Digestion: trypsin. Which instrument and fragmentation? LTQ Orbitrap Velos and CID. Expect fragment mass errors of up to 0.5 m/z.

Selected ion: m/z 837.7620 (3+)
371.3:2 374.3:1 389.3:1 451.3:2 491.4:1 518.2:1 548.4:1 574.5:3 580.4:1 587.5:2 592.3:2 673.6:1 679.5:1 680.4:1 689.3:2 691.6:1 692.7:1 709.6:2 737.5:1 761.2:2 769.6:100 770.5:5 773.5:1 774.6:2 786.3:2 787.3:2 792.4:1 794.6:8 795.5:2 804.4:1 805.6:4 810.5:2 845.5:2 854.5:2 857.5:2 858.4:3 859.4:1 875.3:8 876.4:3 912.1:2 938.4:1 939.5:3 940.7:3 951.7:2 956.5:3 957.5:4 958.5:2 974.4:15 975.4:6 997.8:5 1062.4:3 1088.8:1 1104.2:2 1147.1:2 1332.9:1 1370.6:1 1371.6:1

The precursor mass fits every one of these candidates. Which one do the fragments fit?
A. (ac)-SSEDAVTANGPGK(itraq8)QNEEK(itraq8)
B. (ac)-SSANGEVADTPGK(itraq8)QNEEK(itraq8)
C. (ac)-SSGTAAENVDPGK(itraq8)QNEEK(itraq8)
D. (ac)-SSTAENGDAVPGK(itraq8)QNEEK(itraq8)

D = (ac)-SSTAENGDAVPGK(itraq8)QNEEK(itraq8). Matched b and y ions per candidate: 9 for A, 7 for B, 10 for C and 17 for D.

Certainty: secure
Ion assignments: 769.6 (y8 2+), 974.4 (b10), 794.6 (y17 3+), 875.3 (b9), 975.4 (b10 isotope), 997.8 (y13 2+), 940.7 (y12 2+), 1062.4 (y14 2+), 858.4 (b9-NH3), 956.5 (b10-H2O), 876.4 (b9 isotope), 451.3 (y1), 854.5 (y10 2+), 859.4 (b9-NH3 isotope)